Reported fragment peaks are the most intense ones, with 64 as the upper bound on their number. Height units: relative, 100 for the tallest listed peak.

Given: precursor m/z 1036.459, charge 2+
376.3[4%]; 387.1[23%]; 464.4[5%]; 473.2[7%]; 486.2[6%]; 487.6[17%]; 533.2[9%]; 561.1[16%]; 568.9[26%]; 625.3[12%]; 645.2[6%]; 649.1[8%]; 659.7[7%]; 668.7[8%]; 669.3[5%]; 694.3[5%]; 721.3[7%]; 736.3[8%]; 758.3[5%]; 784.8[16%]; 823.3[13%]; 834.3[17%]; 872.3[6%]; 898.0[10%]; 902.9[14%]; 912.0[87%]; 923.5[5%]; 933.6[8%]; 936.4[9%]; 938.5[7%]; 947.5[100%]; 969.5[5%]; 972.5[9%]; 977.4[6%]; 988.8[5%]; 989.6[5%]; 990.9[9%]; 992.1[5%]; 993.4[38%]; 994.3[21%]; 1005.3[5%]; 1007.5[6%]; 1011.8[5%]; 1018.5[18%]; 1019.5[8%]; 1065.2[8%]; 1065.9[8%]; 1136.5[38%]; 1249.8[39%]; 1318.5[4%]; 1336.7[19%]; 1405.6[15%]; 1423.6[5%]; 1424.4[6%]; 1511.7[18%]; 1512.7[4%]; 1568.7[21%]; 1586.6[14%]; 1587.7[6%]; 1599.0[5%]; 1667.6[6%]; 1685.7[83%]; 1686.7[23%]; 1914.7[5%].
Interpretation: (tmt)-SEDC(cam)LC(cam)AALSSYVHAC(cam)
Est. probability: 0.99
Formula: C82[13C]4H135N22[15N]O30S3
Calculated mass: 2070.9012 Da
Share of listed intensity explained: 65%
Observed mass: 2070.903 Da
Order not shown by the fragments: S1-D3, C6-A7
Ion assignments: [(387.1, "y3"), (486.2, "y4"), (533.2, "a3"), (561.1, "b3"), (649.1, "y5"), (721.3, "b4"), (736.3, "y6"), (823.3, "y7"), (834.3, "b5"), (912.0, "b14 2+"), (936.4, "y8"), (947.5, "b15 2+"), (977.4, "b6-NH3"), (1007.5, "y9"), (1065.2, "b7"), (1136.5, "b8"), (1249.8, "b9"), (1318.5, "b10-H2O"), (1336.7, "b10"), (1405.6, "b11-H2O"), (1423.6, "b11"), (1511.7, "y13"), (1512.7, "y13 isotope"), (1568.7, "b12-H2O"), (1586.6, "b12"), (1587.7, "b12 isotope"), (1667.6, "b13-H2O"), (1685.7, "b13"), (1686.7, "b13 isotope")]

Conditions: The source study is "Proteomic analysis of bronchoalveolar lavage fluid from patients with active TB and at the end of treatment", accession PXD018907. Organism: Homo sapiens. Proteolysis: trypsin. Spectra were acquired by CID fragmentation; the instrument was Orbitrap Fusion Lumos. Fragments were measured at unit resolution, so match them within 0.5 m/z.